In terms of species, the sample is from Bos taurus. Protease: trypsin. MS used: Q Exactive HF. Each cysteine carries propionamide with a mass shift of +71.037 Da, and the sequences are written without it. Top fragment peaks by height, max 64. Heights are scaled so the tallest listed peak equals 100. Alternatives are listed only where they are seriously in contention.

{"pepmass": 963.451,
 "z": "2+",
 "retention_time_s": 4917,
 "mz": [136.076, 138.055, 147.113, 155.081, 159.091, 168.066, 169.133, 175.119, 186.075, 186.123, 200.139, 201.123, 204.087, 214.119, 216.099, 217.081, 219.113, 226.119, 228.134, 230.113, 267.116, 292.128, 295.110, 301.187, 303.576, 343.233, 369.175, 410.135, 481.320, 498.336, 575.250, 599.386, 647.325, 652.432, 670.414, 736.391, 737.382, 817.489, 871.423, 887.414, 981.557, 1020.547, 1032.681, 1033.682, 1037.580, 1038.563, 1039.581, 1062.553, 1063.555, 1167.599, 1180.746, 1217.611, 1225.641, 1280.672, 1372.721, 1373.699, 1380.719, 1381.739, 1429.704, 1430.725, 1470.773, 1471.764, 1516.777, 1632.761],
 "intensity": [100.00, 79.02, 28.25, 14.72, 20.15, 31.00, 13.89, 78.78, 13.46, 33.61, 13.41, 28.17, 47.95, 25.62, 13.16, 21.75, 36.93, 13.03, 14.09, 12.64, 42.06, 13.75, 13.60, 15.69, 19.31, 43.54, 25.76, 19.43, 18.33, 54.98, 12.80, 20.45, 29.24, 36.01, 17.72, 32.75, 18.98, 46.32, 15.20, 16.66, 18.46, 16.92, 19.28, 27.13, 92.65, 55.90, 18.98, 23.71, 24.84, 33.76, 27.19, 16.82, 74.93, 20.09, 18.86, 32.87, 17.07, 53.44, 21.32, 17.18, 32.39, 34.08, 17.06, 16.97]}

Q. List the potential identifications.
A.
#1 YMDSGFGMGYFATPLIR (near certain)

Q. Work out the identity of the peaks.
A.
* 136.076 = imm Y
* 175.119 = y1
* 267.116 = a2
* 292.128 = SGF internal
* 295.110 = b2
* 410.135 = b3
* 481.320 = y4-NH3
* 498.336 = y4
* 599.386 = y5
* 670.414 = y6
* 817.489 = y7
* 1020.547 = y9-NH3
* 1037.580 = y9
* 1225.641 = y11
* 1372.721 = y12
* 1429.704 = y13
* 1516.777 = y14

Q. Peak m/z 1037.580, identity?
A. m/z 1037.580 is identified as y9, representing the last 9 residues (GYFATPLIR), charge 1+.

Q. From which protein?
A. Primary amine oxidase, liver isozyme (Q29437), residues 383 to 399 (shared; other genes: 1).

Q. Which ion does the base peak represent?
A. The peak at m/z 136.076 is the ion imm Y, which here means the immonium ion of tyrosine.